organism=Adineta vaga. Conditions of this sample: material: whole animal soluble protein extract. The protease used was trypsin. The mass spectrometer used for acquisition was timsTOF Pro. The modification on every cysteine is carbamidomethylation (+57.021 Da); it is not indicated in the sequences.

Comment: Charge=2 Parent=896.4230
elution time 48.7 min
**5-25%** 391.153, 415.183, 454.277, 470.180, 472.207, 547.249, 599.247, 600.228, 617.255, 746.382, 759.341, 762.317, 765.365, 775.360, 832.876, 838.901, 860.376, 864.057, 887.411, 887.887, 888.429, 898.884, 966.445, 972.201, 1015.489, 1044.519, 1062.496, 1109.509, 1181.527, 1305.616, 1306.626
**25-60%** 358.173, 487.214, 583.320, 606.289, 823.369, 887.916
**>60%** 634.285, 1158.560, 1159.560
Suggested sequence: DKNEFPEWYEGLHK [almost certain]
Elemental formula: C83H114N20O25 | Calculated monoisotopic mass: 1790.8264 Da | Mass error: +2.8 ppm | Bond coverage: 9 of 13 | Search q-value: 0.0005 | Order taken from the database: K2-N3, P6-E7, G11-H13
Matched peaks: 1159.560 -> y9 isotope | 1158.560 -> y9 | 634.285 -> b5 | 887.916 -> p-NH3++ | 583.320 -> y5 | 487.214 -> b4 | 823.369 -> b13++ | 606.289 -> a5 | 358.173 -> b3 | 838.901 -> y13++ | 617.255 -> b5-NH3 | 746.382 -> y6 | 860.376 -> b7 | 1305.616 -> y10 | 887.411 -> p-H2O++ | 454.277 -> y4